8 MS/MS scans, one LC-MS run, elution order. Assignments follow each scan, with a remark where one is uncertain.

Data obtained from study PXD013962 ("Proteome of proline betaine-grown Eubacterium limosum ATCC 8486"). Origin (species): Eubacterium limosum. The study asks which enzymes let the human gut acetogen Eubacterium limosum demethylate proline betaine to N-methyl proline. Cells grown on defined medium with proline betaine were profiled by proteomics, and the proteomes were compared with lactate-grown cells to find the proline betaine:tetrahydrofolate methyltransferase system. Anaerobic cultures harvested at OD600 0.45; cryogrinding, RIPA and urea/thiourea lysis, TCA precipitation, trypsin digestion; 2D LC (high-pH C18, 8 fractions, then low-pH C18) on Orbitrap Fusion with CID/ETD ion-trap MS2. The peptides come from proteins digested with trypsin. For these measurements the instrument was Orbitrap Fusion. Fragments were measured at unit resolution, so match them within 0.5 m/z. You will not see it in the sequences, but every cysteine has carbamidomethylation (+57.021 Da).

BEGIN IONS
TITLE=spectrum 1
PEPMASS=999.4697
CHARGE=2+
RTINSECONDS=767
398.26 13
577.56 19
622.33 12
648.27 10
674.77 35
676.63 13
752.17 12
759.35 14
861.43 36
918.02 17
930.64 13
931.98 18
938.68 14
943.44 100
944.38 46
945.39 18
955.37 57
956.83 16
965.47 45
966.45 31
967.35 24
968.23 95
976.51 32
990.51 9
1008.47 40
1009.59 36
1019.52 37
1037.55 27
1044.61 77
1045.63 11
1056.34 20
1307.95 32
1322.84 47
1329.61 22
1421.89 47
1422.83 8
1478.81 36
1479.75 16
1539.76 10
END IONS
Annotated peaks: y9 (943.44) | y10 +T (1044.61) | y12 +DY (1322.84) | y13 +V (1421.89) | y14 +G (1478.81) | y17++ +GAD (861.43) | b6 (577.56) | b7 +V (676.63) | b10-H2O (1037.55) | parent-H2O++ (990.51) | y9 isotope (944.38) | y10 isotope (1045.63) | y13 isotope (1422.83) | y14 isotope (1479.75)
Candidate peptides: {"IYGADGVDYTPEADAEIAK": "strong, 90%"}
Backbone bonds with an ion: 6 of 18 | Measured neutral mass: 1996.925 Da

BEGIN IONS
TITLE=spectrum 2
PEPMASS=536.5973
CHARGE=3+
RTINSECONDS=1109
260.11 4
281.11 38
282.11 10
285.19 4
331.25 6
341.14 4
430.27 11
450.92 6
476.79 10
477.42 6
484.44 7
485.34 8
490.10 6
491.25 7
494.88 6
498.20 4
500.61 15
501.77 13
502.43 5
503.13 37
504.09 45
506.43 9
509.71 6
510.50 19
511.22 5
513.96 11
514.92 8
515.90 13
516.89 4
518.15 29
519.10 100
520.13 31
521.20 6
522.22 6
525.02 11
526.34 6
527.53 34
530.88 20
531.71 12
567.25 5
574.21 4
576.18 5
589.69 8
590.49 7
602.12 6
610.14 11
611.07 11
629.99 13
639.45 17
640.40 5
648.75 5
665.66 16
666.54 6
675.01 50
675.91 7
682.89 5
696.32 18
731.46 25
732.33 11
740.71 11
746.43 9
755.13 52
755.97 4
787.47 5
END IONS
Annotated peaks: y3 +LAK (331.25) | y4 +V (430.27) | y5 +H (567.25) | y7+++ +CN (281.11) | y8++ +Q (485.34) | y11++ +EHL (675.01) | y12++ +C (755.13) | b2 +VC (260.11) | b4 +EH (526.34) | b9++ (589.69) | b11++ +VL (696.32) | b12++ +A (731.46) | b10++ or b5 (639.45) | parent-H2O+++ (530.88)
Candidate peptides: {"VCEHLQCNHVLAK": "very strong, 99%"}
Backbone bonds with an ion: 10 of 12 | Measured neutral mass: 1606.770 Da

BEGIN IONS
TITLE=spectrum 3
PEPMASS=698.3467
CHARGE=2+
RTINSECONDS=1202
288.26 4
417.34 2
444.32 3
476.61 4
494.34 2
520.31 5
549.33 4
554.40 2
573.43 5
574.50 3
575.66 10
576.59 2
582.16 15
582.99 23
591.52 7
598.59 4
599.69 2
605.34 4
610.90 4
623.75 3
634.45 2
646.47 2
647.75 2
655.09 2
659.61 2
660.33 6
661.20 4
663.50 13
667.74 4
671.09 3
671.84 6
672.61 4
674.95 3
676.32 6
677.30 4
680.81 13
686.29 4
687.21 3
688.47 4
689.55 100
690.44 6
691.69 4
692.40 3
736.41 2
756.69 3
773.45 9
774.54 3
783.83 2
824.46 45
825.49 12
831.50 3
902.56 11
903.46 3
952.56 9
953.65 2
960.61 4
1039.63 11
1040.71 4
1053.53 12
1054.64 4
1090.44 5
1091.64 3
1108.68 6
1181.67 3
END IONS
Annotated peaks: y2 +IR (288.26) | y3 +E (417.34) | y5 +NE (660.33) | y6 +I (773.45) | y7 +E (902.56) | y8 +H (1039.63) | y8++ (520.31) | b4 (494.34) | b6 +EI (736.41) | b9 +NEE (1108.68) | y9-H2O++ (575.66) | b5-H2O (605.34) | parent-H2O++ (689.55) | y6 isotope (774.54) | y7 isotope (903.46) | y8 isotope (1040.71)
Candidate peptides: {"EVQHEINEEIR": "very strong, 99%"}
Backbone bonds with an ion: 6 of 10 | Protein match: Translation initiation factor IF-3 (infC, A0A6N3H199) | Residues: 26-36 | Measured neutral mass: 1394.679 Da

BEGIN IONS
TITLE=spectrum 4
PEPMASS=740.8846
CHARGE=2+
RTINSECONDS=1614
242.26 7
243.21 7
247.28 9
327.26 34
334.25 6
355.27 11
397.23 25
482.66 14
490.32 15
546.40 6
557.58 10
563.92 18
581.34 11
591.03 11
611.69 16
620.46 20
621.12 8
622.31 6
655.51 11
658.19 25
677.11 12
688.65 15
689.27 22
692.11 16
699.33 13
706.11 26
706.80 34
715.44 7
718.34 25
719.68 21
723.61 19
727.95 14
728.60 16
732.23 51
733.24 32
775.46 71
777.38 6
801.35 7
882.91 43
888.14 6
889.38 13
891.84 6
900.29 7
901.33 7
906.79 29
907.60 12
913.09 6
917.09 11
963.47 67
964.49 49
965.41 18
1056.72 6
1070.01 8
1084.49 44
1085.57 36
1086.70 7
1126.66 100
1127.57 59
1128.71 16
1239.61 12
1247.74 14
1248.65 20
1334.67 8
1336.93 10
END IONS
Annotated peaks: y3 +YSK (397.23) | y5 +AI (581.34) | y6 +H (718.34) | y7 +G (775.46) | y9 +GM (963.47) | y10 +Y (1126.66) | y10++ (563.92) | y11 +I (1239.61) | y11++ (620.46) | y12++ +L (677.11) | b3 +AGL (242.26) | b4 +I (355.27) | b9 (900.29) | b11 +AI (1084.49) | b12 +Y (1247.74) | b13 +S (1334.67) | y8-NH3 (889.38) | a4 (327.26) | a5 (490.32) | a11 (1056.72) | parent-H2O++ (732.23) | y9 isotope (964.49) | b11 isotope (1085.57) | y10 isotope (1127.57)
Candidate peptides: {"AGLIYGMGHAIYSK": "very strong, 99%"}
Backbone bonds with an ion: 10 of 13 | Protein match: Citrate synthase (B2M23_17935, A0A1H0MUU0) | Residues: 323-336 | Measured neutral mass: 1479.755 Da

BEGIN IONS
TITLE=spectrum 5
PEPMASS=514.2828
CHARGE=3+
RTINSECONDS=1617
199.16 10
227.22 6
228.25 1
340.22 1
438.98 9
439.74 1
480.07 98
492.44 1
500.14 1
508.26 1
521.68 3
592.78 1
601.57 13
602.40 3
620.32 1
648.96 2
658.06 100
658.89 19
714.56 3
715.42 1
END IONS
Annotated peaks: y11++ (521.68) | y12++ +C (601.57) | y13++ +L (658.06) | y13+++ (438.98) | y14++ +I (714.56) | b2 +LI (227.22) | a2 (199.16)
Candidate peptides: {"LILCGAGHVGTALMK": "moderate, 65%", "LLLCGAGHVGTALMK": "very weak, 25%"}
Measured neutral mass: 1539.827 Da

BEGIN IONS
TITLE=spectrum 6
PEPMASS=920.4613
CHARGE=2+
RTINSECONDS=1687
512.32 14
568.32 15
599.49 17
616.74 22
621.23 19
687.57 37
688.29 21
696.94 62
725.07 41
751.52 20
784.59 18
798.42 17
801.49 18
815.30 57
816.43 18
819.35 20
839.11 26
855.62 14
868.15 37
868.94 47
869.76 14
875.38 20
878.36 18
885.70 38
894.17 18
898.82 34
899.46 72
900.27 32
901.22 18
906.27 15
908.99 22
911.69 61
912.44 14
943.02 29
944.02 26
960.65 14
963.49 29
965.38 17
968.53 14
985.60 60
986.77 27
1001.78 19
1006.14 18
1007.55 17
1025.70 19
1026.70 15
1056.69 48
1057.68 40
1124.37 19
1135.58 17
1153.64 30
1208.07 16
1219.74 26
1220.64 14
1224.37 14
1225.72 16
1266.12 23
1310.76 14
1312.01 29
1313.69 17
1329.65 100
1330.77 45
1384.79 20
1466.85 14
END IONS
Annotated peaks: y7 (687.57) | y10 +GLQ (985.60) | y11 +A (1056.69) | y12 +Y (1219.74) | b6 (621.23) | b10 (1025.70) | b11 +Q (1153.64) | b14 +AQN (1466.85) | b10-H2O (1007.55) | b11-H2O (1135.58) | parent-H2O++ (911.69) | y10 isotope (986.77) | b10 isotope (1026.70) | y11 isotope (1057.68) | y12 isotope (1220.64)
Candidate peptides: {"LASADYYAGLQAQNLGGK": "strong, 90%"}
Backbone bonds with an ion: 6 of 17 | Measured neutral mass: 1838.908 Da

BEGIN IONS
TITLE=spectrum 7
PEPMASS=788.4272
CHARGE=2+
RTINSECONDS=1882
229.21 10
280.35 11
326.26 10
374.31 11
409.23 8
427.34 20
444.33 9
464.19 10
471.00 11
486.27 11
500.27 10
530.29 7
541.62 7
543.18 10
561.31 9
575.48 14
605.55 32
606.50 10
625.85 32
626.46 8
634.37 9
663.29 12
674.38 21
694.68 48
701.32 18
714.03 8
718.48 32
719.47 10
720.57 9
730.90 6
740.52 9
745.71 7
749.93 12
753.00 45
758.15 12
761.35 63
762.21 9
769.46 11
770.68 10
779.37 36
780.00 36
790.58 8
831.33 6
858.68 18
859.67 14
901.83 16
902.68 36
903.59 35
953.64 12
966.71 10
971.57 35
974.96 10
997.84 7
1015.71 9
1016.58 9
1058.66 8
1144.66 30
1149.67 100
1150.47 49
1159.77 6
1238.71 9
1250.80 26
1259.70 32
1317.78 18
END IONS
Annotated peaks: y5 (605.55) | y6 +I (718.48) | y8 +LA (902.68) | y9 +L (1015.71) | y10 +E (1144.66) | y11 +D (1259.70) | y12++ +K (694.68) | b5 (561.31) | b6 +L (674.38) | b9 +LAI (971.57) | b10 +S (1058.66) | y9-H2O (997.84) | b7-H2O (769.46) | b9-H2O (953.64) | a11 (1159.77) | parent-H2O++ (779.37) | y5 isotope (606.50) | y6 isotope (719.47)
Candidate peptides: {"STKDELLAISEELK": "very strong, 99%"}
Backbone bonds with an ion: 8 of 13 | Protein match: Diol dehydratase small subunit (pduE, A0AAC9QT38) | Residues: 127-140 | Measured neutral mass: 1574.840 Da

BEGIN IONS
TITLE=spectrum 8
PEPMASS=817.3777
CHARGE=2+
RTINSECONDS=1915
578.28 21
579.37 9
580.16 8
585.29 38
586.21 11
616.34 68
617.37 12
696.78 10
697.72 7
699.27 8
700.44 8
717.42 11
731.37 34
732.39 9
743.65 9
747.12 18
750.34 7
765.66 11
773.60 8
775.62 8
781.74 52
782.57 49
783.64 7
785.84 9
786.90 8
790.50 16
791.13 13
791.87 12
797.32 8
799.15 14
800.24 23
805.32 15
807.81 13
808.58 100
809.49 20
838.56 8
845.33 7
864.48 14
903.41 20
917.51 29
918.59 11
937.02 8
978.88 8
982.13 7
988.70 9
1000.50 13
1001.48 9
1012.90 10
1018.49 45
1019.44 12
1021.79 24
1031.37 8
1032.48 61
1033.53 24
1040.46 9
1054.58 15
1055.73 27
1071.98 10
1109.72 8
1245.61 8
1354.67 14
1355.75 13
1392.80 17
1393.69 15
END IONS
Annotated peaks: y6 (616.34) | y7 +D (731.37) | y8 +W (917.51) | y9 +D (1032.48) | y11 +NV (1245.61) | y12 +F (1392.80) | b6 (717.42) | b7 +W (903.41) | b8 +D (1018.49) | b5-NH3 (585.29) | b6-H2O (699.27) | b6-NH3 (700.44) | b8-H2O (1000.50) | parent-H2O++ (808.58) | b5-NH3 isotope (586.21) | y6 isotope (617.37) | y7 isotope (732.39) | y8 isotope (918.59) | b8 isotope (1019.44) | y9 isotope (1033.53) | y12 isotope (1393.69)
Candidate peptides: {"QIFNVDWDPGDAEK": "strong, 90%"}
Backbone bonds with an ion: 6 of 13 | Protein match: Glutamine--fructose-6-phosphate aminotransferase [isomerizing] (glmS, A0ABT5UNZ4) | Residues: 233-246 | Measured neutral mass: 1632.741 Da